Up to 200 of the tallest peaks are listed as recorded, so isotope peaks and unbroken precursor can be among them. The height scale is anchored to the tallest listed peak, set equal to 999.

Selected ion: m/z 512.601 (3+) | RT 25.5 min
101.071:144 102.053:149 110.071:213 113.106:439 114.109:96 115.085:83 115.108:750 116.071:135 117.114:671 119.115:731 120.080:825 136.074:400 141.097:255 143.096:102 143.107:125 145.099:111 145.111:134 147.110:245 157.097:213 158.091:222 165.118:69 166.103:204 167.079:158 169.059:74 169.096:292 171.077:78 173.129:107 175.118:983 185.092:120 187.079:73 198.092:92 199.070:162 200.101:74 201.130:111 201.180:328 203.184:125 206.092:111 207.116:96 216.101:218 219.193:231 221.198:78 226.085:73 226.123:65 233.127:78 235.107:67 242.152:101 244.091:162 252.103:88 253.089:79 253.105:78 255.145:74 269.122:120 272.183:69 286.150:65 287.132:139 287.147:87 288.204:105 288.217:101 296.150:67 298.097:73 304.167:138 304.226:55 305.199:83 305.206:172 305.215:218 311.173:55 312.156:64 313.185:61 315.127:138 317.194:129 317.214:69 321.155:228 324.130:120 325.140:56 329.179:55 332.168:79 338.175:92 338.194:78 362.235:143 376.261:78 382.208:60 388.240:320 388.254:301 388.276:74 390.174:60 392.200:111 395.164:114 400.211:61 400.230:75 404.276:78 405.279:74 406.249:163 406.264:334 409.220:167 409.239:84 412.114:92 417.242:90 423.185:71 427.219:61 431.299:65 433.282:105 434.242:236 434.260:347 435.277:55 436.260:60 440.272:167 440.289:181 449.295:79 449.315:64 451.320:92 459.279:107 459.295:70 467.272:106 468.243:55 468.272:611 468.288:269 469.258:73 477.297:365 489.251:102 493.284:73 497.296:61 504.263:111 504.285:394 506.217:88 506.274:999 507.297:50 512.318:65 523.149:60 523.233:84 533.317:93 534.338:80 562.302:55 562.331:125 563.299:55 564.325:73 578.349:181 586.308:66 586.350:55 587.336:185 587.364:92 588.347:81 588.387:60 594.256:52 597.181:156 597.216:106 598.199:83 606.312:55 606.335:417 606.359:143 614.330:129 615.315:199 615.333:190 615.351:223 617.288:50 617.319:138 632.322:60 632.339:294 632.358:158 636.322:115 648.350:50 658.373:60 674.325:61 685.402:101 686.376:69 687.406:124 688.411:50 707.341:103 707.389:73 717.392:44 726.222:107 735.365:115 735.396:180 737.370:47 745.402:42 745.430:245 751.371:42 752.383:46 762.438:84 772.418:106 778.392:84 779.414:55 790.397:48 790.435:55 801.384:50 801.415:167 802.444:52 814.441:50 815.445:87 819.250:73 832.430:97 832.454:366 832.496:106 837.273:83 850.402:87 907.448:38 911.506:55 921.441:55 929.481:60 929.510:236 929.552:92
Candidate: [+304.2054]-YFADTQPAYR
Conf.: 0.98
Molecular formula: C64[13C]7H102N17[15N]O20; Theoretical neutral mass: 1534.7723 Da; Matched intensity: 27%; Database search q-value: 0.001; From protein: Leucine rich repeat containing 8 VRAC subunit A (LRRC8A, A0ABI8AIE4); Position in protein: 9-18; Protein's organism: Felis catus; Neutral mass: 1534.781 Da; Residues the ladder does not order: T5-Q6, A8-Y9
Matched peaks: {"175.118": "y1", "409.220": "y3", "506.274": "y4", "735.365": "y6", "850.402": "y7", "921.441": "y8", "468.272": "b1", "615.351": "b2", "686.376": "b3", "801.415": "b4", "158.091": "y1-NH3", "321.155": "y2-NH3", "392.200": "y3-NH3", "489.251": "y4-NH3", "440.289": "a1", "101.071": "immonium Q", "136.074": "immonium Y", "305.215": "cleaved tag", "113.106": "reporter ion", "114.109": "reporter ion", "115.108": "reporter ion", "117.114": "reporter ion", "119.115": "reporter ion"}

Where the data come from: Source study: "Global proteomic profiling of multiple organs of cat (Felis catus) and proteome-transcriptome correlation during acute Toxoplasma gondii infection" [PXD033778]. Origin (species): Felis catus. The sample: time: 7 days post-infection. The enzyme used for digestion was trypsin. Instrument | TripleTOF 5600.